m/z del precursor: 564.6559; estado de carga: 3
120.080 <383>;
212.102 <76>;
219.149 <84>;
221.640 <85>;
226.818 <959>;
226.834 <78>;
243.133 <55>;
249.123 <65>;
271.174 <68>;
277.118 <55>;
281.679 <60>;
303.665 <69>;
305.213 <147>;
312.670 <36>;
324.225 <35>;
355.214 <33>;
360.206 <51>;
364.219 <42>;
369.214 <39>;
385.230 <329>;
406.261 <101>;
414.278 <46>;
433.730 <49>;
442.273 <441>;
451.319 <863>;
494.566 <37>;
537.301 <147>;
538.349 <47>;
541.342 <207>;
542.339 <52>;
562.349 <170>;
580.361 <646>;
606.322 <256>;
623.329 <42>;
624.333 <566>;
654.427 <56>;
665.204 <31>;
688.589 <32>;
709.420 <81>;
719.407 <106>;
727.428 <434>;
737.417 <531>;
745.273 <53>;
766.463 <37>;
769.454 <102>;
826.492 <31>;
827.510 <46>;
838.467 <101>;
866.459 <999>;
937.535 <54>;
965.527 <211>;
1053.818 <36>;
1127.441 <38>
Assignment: (tmtpro)-TMSLEVFEK(tmtpro) (very strong)
Theoretical neutral mass: 1690.9461 Da | Precursor mass error: -0.1 ppm | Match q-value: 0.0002 | Precursor neutral mass: 1690.946 Da | Order not shown by the fragments: none
Annotated peaks:
  451.32 y1
  580.36 y2
  727.43 y3
  364.22 y3++
  826.49 y4
  406.26 b1
  537.30 b2
  624.33 b3
  737.42 b4
  866.46 b5
  965.53 b6
  562.35 y2-H2O
  281.68 y2-H2O++
  709.42 y3-H2O
  355.21 y3-H2O++
  937.54 y5-H2O
  606.32 b3-H2O
  719.41 b4-H2O
  838.47 a5
  243.13 internal LE
  249.12 internal FE-CO
  277.12 internal FE
  120.08 Imm-F
  305.21 cleaved tag

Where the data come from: The sample was digested using trypsin. Mass spectrometer: Orbitrap Fusion Lumos.